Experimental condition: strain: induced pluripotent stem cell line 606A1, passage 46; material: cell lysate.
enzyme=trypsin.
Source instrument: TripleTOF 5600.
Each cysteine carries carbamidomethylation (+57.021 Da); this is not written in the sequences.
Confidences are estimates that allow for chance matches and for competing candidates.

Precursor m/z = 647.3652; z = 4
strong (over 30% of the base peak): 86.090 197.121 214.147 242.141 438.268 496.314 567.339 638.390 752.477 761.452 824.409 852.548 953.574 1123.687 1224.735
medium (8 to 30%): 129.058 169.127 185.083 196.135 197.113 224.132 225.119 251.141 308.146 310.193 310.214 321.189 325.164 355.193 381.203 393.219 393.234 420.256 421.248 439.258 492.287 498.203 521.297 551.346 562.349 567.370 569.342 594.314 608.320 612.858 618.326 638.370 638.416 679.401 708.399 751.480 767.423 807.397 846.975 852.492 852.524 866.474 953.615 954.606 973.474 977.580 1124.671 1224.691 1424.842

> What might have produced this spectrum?
QIPVLQTNNGPSLTGLTTIAAHLVK (0.99)

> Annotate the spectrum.
y5 = 567.370; y6 +A = 638.390; y7 +I = 751.480; y8 +T = 852.524; y9 +T = 953.574; y11 +GL = 1123.687; y11++ = 562.349; y12 +T = 1224.735; y12++ = 612.858; y14 +SL = 1424.842; y15++ +P = 761.452; y17++ +NG = 846.975; b4 = 438.268; b5 +L = 551.346; b6 +Q = 679.401; b2-NH3 = 225.119; b3-H2O = 321.189; b4-H2O = 420.256; b4-NH3 = 421.248; internal IPV = 310.214

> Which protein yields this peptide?
Eukaryotic translation elongation factor 1 epsilon-1 (EEF1E1, O43324), residues 29 to 53.

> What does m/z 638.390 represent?
Assignment for m/z 638.390: y6, i.e. the last 6 residues (AAHLVK), charge 1+.